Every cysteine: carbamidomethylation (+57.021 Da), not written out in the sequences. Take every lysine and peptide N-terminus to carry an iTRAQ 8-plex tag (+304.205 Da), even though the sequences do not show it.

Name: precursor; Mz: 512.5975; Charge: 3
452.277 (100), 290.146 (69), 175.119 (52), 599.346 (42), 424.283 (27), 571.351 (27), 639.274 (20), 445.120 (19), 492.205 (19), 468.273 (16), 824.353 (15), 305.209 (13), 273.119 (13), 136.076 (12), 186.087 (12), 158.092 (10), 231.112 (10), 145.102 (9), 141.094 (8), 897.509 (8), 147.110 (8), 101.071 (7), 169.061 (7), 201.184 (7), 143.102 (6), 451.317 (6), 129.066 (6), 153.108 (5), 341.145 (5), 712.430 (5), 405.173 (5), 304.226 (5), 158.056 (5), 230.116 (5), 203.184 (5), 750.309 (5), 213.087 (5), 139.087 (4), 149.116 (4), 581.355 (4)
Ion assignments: 101.071: immonium Q, 158.092: y1-NH3, 175.119: y1, 186.087: GQ internal, 273.119: y2-NH3, 290.146: y2, 305.209: tag ion, 405.173: y3, 424.283: a1, 452.277: b1, 492.205: y4, 571.351: a2, 599.346: b2, 639.274: y5, 712.430: b3, 750.309: y6-NH3, 824.353: y7, 897.509: b5
Match: FFLGQFSDDR
Conf.: confident, 99%
Formula: C64[13C]7H102N17[15N]O20 | Calculated monoisotopic mass: 1534.7723 Da | Mass error: -1.1 ppm | Intensity explained: 74% | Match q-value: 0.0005 | Precursor neutral mass: 1534.771 Da | Stretches of unproven order: G4-Q5

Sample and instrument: Material from Rattus rattus was analysed. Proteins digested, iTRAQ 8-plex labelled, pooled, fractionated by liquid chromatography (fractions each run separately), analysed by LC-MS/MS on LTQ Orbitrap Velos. Sample conditions: material: INS-1E insulinoma cells; strain: INS-1E. Enzyme used for proteolysis: trypsin. The fragmentation method was HCD, and the measurements were made on LTQ Orbitrap Velos.